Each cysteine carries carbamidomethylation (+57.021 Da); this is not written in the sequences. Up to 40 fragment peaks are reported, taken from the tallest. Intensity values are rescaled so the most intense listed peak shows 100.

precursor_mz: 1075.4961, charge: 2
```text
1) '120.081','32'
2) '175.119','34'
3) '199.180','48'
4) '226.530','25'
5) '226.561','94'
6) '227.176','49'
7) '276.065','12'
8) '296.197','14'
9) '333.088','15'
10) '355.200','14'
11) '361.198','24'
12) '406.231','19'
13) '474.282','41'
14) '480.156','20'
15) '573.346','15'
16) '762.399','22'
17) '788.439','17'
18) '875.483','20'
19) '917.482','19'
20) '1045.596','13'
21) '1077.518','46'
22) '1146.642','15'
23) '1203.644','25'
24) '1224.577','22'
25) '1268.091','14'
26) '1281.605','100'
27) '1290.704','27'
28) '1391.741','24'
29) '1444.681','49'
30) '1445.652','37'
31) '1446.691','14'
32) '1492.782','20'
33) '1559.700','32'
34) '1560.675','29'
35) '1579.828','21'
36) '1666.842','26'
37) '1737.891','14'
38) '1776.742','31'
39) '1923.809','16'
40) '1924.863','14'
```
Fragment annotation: 175.119 -> y1, 361.198 -> y2, 474.282 -> y3, 573.346 -> y4, 788.439 -> y6, 917.482 -> y7, 1077.518 -> y8, 1224.577 -> y9, 1281.605 -> y10, 1444.681 -> y11, 1559.700 -> y12, 1776.742 -> y14, 1923.809 -> y15, 227.176 -> b2, 199.180 -> a2, 276.065 -> internal-CD, 333.088 -> internal-GCD, 480.156 -> internal-FGCD, 120.081 -> imm F
Peptide: ILFGCDYGFCENTVLWR (prob. 99%)
Mods: only the fixed ones
Formula: C98H140N24O27S2
Calculated monoisotopic mass: 2148.9761 Da
Mass error: +0.7 ppm
Neutral mass: 2148.978 Da
Residues whose order the peaks leave open: G4-C5, N12-T13

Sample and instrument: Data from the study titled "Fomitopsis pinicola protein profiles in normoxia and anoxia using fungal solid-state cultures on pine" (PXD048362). The analysed material came from Fomitopsis pinicola. The protease used was trypsin. Mass spectrometer used: Orbitrap Exploris 480.